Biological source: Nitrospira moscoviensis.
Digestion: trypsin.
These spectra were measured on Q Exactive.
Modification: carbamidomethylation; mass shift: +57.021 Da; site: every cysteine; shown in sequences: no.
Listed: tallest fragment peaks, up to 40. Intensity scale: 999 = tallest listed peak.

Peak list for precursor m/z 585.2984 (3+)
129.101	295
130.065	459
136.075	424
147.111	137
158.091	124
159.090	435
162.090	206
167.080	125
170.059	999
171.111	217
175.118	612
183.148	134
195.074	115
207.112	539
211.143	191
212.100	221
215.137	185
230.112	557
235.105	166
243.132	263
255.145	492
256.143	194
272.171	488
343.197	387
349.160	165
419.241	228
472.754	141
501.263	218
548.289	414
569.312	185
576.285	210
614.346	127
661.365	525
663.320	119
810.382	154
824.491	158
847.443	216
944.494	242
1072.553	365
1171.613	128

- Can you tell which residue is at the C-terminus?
  Arginine (R)

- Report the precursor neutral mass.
  The m/z less the proton mass (1.00728), all multiplied by 3, is 1752.873 Da.

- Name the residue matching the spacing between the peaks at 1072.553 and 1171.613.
  The separation is 99.060, consistent with valine (V) at residue mass 99.068.

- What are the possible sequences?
  FSPNHVGAPWLEMIR 0.99

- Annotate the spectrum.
  m/z 158.091: y1-NH3
m/z 159.090: imm. W
m/z 175.118: y1
m/z 207.112: a2
m/z 235.105: b2
m/z 349.160: int. PNH
m/z 419.241: y3
m/z 472.754: y7^2
m/z 576.285: int. PNHVGA
m/z 661.365: y5
m/z 810.382: b8
m/z 847.443: y6
m/z 944.494: y7
m/z 1072.553: y9
m/z 1171.613: y10

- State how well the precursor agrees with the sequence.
  The error is -2.1 ppm relative to the theoretical m/z of 585.2996.

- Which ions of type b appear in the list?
  b2 and b8.

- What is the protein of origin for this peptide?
  Plastocyanin-like domain-containing protein (NITMOv2_3660, A0A0K2GHG0), residues 688 to 702.